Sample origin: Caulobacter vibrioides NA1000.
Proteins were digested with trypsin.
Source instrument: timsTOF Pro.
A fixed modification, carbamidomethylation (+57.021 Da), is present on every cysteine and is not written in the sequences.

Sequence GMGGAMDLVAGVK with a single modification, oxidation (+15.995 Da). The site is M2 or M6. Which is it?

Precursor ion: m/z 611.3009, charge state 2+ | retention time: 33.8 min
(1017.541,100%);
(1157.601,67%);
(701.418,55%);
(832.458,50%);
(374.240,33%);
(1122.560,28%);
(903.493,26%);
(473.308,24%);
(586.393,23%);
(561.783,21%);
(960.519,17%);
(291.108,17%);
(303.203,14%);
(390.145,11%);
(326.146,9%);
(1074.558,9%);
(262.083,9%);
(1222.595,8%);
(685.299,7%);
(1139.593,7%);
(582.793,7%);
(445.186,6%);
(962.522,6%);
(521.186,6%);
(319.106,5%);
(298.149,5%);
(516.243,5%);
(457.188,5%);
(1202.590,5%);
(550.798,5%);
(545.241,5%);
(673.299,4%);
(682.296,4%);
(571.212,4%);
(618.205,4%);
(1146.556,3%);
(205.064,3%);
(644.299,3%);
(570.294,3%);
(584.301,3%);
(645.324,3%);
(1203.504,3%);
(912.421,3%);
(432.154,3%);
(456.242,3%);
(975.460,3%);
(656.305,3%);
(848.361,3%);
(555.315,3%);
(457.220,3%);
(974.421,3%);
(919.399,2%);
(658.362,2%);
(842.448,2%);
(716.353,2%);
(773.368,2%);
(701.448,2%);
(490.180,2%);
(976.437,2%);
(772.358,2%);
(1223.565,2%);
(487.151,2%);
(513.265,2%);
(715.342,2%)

Modification site M2, peptide GM[+15.9949]GGAMDLVAGVK. ion(s): y8 at 832.458, y9 at 903.493 and y11 at 1017.541 | fits: M2 | does not fit: M6.

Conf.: almost certain, 99%
What each peak is:
205.064 → b2
262.083 → b3
303.203 → y3
319.106 → b4
326.146 → b5-CH4SO
374.240 → y4
390.145 → b5
457.188 → b6-CH4SO
473.308 → y5
521.186 → b6
582.793 → y12++
586.393 → y6
618.205 → b7-H2O
685.299 → b8-CH4SO
701.418 → y7
832.458 → y8
848.361 → b9
903.493 → y9
912.421 → b11-CH4SO
919.399 → b10
960.519 → y10
1017.541 → y11
1146.556 → y12-H2O